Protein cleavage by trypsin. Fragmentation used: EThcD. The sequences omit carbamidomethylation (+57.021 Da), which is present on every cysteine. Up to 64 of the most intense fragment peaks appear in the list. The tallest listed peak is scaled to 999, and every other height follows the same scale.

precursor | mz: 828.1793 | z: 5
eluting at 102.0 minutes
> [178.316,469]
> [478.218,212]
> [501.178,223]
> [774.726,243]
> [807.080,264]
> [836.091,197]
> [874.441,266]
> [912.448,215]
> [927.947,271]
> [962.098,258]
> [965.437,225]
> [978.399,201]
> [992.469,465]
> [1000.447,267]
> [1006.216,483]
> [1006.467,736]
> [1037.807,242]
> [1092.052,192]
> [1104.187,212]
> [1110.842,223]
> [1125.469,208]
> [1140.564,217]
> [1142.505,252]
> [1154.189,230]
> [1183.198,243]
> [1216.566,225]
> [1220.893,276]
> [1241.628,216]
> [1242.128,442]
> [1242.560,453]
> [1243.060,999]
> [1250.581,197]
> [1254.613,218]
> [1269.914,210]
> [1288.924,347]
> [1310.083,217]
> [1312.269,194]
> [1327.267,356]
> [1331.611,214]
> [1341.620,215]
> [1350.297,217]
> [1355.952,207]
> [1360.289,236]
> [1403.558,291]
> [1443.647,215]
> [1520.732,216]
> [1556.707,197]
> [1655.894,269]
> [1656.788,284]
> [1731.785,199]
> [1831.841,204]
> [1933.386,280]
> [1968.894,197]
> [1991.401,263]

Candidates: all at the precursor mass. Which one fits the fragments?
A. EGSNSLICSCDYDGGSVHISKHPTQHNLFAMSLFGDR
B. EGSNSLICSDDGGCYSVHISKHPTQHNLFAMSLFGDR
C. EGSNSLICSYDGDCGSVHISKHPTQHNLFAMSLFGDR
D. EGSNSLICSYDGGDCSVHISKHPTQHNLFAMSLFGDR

A: EGSNSLICSCDYDGGSVHISKHPTQHNLFAMSLFGDR. Match counts for b, y, c and z ions: 25 for A, 22 for B, 22 for C and 22 for D.

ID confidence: 99%
Peak identities:
1831.841 → y32++
1250.581 → y33+++
478.218 → z4
1140.564 → z10
1254.613 → z11
927.947 → z16++
1092.052 → z19++
807.080 → z21+++
836.091 → z22+++
912.448 → z25+++
1312.269 → z35+++
965.437 → c9
1125.469 → c10
1403.558 → c12
978.399 → c18++
1142.505 → c21++
1310.083 → c24++
962.098 → c26+++
1037.807 → c28+++
1154.189 → c31+++
1183.198 → c32+++
1220.893 → c33+++
1269.914 → c34+++
1288.924 → c35+++
1327.267 → c36+++
1520.732 → z13+H